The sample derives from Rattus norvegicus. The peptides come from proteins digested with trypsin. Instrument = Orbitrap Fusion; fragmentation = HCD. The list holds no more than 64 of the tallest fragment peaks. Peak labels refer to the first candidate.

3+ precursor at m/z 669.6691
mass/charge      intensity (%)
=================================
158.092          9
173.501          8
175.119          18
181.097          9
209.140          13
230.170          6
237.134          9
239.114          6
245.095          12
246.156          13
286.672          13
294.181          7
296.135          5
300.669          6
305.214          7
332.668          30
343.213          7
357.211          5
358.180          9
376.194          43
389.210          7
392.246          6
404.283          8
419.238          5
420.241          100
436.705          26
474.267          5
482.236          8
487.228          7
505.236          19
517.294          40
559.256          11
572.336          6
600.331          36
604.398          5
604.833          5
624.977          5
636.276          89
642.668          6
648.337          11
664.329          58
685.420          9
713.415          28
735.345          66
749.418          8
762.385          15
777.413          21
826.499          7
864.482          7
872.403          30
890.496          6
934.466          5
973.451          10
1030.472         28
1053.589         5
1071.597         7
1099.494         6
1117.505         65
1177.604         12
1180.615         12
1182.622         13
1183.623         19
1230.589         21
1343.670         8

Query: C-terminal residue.
Arginine [R].

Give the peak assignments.
y1 (175.119); y4 (376.194); y5 (505.236); y6 (636.276); y7 (735.345); y8 (872.403); y8(2+) (436.705); y9 (973.451); y9(2+) (487.228); y10 (1030.472); y11 (1117.505); y11(2+) (559.256); y12 (1230.589); y13 (1343.670); b1 (420.241); b2 (517.294); b3 (664.329); b4 (777.413); b5 (890.496); y1-NH3 (158.092); y4-H2O (358.180); y11-H2O (1099.494); b3-CH4SO (600.331); b4-CH4SO (713.415); b5-CH4SO (826.499); b8-CH4SO (1071.597); a1 (392.246); a4 (749.418); precursor-CH4SO(3+) (648.337); int(HV-CO) (209.140); int(HV) (237.134); int(TH) (239.114); int(PM[+15.9949]) (245.095); int(GTH) (296.135); cleaved tag (305.214)

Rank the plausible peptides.
[+304.2071]-DPM[+15.9949]LLSGTHVMEGSGR
Confidence in the match: 99%

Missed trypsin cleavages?
Missed cleavages: none.